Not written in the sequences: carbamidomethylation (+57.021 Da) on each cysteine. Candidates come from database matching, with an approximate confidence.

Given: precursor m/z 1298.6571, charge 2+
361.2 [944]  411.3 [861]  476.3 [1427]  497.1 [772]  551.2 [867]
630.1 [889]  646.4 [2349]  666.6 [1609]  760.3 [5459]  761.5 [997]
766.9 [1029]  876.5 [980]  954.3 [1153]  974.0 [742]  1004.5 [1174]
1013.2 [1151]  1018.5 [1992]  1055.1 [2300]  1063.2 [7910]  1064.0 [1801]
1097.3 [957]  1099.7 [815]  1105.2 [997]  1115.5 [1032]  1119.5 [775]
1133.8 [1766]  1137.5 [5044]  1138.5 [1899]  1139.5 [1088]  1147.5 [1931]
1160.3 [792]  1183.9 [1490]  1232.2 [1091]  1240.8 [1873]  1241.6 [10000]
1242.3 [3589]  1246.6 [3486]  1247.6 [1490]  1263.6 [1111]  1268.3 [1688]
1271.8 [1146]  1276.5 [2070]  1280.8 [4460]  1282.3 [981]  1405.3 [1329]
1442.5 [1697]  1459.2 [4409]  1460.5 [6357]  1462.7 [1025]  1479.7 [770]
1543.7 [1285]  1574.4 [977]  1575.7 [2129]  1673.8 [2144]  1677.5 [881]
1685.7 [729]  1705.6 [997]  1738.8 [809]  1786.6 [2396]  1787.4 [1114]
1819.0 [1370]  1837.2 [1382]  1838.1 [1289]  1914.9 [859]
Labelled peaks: 361.2: y3 | 476.3: y4 | 646.4: y6 | 760.3: y7 | 1004.5: y9 | 1246.6: y11 | 1673.8: y15 | 1786.6: y16 | 1914.9: y17 | 1063.2: y19 2+ | 1241.6: y23 2+ | 1137.5: b11 | 1115.5: y10-H2O | 551.2: b6-H2O | 1119.5: b11-H2O | 1819.0: b17-H2O | 1138.5: b11 13C | 1247.6: y11 13C
Best candidate: DGLSVPLKLVDNVLQ[+0.9840]EDNVADGER 80%; alternatively DGLSVPLKLVDNVLQEDN[+0.9840]VADGER 15%
Protein: Ricin B lectin domain-containing protein (M408DRAFT_328562, A0A0C2XL12)
Precursor neutral mass: 2595.300 Da

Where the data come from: Organism: Serendipita vermifera MAFF 305830. Experimental condition: method: 2D LC-MS/MS, LTQ Orbitrap. The proteins had been digested by trypsin. Low-resolution MS/MS; allow 0.5 m/z on fragment masses.